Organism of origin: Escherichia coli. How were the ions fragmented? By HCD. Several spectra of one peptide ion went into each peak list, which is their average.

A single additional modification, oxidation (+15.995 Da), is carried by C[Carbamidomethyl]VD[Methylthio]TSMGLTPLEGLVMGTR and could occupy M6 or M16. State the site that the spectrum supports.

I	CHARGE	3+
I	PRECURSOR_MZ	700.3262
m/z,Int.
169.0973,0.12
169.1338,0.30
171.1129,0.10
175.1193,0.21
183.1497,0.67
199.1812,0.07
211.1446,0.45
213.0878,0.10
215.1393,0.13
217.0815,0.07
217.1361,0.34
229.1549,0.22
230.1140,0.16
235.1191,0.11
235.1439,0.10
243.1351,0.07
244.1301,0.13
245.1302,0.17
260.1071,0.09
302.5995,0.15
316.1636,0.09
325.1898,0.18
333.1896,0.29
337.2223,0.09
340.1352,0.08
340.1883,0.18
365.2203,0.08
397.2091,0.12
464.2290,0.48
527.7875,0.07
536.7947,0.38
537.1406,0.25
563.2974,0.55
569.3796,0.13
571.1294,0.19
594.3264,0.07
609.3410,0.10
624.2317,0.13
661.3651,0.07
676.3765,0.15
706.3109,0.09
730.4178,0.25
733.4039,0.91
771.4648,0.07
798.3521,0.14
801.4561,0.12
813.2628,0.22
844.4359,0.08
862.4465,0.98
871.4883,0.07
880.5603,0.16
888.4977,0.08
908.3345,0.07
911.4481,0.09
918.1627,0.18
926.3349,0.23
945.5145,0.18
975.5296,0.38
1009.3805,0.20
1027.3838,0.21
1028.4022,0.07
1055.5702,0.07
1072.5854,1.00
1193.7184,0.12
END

Modification site M6, peptide C[Carbamidomethyl]VD[Methylthio]TSM[Oxidation]GLTPLEGLVMGTR. M6 fits y7 at 733.4039, y8 at 862.4465 and y10 at 1072.5854; the alternative, M16, fails to.

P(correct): 99%
Ions assigned: 171.1129 is int(GL) | 175.1193 is y1 | 183.1497 is int(PL-CO) | 211.1446 is int(PL) | 215.1393 is int(LT) | 243.1351 is int(LE) | 260.1071 is b2 | 316.1636 is y3-NH3 | 333.1896 is y3 | 340.1883 is int(PLE) | 397.2091 is int(PLEG) | 464.2290 is y4 | 527.7875 is y10-H2O 2+ | 536.7947 is y10 2+ | 563.2974 is y5 | 676.3765 is y6 | 733.4039 is y7 | 813.2628 is b7 | 844.4359 is y8-H2O | 862.4465 is y8 | 908.3345 is b8-H2O | 926.3349 is b8 | 975.5296 is y9 | 1009.3805 is b9-H2O | 1027.3838 is b9 | 1028.4022 is b9 M+1 | 1072.5854 is y10